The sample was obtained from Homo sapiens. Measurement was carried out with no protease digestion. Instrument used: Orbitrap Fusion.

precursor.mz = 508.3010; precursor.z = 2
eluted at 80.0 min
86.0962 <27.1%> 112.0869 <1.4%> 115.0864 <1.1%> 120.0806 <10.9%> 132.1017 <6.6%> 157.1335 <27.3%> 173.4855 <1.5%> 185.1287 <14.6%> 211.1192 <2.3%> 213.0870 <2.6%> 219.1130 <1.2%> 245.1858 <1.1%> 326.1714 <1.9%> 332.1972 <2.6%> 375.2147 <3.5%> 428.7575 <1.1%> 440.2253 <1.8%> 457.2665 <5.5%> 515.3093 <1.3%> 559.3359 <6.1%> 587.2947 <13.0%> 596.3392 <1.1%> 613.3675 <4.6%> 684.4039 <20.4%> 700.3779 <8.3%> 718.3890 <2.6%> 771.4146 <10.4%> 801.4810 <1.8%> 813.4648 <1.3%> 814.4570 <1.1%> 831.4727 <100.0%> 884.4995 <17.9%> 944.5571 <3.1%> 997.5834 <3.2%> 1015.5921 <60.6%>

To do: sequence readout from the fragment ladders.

At charge 2+, a precursor m/z of 508.3010 gives a neutral mass of 1014.587 Da.

The y ladder begins at 19.018 (water plus a proton) and is read from the C-terminus:
y1 132.1017: +113.0839 = L/I
y2 245.1858: +113.0841 = L/I
y4 457.2665: +212.0807 = a gap consistent with D + P
y5 613.3675: +156.1010 = R
y6 684.4039: +71.0364 = A
y7 831.4727: +147.0688 = F
y8 944.5571: +113.0844 = L/I
From: last y ion; to: whole peptide (MH+); difference: 71.04 = A

From a start of one proton (1.007), the b ions read from the N-terminal end:
b2 185.1287: +184.1214 = a gap consistent with A + L/I
b3 332.1972: +147.0685 = F
b5 559.3359: +227.1387 = a gap consistent with A + R, or L/I + N, or Q + V
b7 771.4146: +212.0787 = a gap consistent with D + P
b8 884.4995: +113.0849 = L/I
Subtract the last b ion from the whole peptide (MH+, less water): 113.08 = L/I

These steps get as far as ALFAR(212.0787 Da)LL, leaving the gaps open. Mass does not tell L from I, so L stands for either.

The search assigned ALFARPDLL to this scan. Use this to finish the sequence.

PD accounts for the 212.0787 gap (calc. 212.080).
The peptide's calculated mass is 1014.586 Da.

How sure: 0.99
Peak annotations: 132.1017: y1+ +L, 245.1858: y2+ +L, 457.2665: y4+ +PD, 613.3675: y5+ +R, 684.4039: y6+ +A, 831.4727: y7+ +F, 944.5571: y8+ +L, 185.1287: b2+ +AL, 332.1972: b3+ +F, 559.3359: b5+ +AR, 771.4146: b7+ +PD, 884.4995: b8+ +L, 596.3392: y5-NH3+, 813.4648: y7-H2O+, 157.1335: a2+, 1015.5921: parent+, 213.0870: internal-PD, 219.1130: internal-FA, 326.1714: internal-PDL, 375.2147: internal-FAR, 440.2253: internal-ARPD, 86.0962: imm L/I, 112.0869: imm R-NH3, 120.0806: imm F